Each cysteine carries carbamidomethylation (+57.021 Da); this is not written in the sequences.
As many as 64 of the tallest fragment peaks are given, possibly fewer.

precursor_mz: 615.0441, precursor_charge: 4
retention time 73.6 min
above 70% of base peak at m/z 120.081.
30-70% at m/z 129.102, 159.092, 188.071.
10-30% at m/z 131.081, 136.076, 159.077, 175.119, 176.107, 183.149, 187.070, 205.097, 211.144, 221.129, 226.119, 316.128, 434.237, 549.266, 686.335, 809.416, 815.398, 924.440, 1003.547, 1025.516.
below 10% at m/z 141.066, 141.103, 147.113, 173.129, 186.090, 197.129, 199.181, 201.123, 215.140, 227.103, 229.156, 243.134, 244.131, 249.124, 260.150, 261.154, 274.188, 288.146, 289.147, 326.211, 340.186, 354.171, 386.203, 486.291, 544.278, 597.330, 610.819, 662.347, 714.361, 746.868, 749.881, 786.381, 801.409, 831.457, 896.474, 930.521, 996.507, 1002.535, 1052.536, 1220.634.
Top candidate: FTDGFM(+15.99)IHSGQPAKDFIDSATR (99%)
Modified residues: oxidation on M6; Elemental formula: C108H161N29O35S; Calculated monoisotopic mass: 2456.1431 Da; Share of listed intensity explained: 31%; Bond coverage: 11 of 21
Marked peaks:
175.119 → y1+
434.237 → y4+
549.266 → y5+
662.347 → y6+
809.416 → y7+
924.440 → y8+
1052.536 → y9+
1220.634 → y11+
610.819 → y11++
746.868 → y14++
815.398 → y15++
249.124 → b2+
221.129 → a2+
120.081 → immonium F

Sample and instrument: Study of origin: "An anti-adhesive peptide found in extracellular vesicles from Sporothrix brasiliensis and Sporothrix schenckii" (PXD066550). The biological source of the sample is Sporothrix sp. Proteins were cut into peptides with trypsin. Spectra were acquired by HCD fragmentation; the instrument was Orbitrap Exploris 480.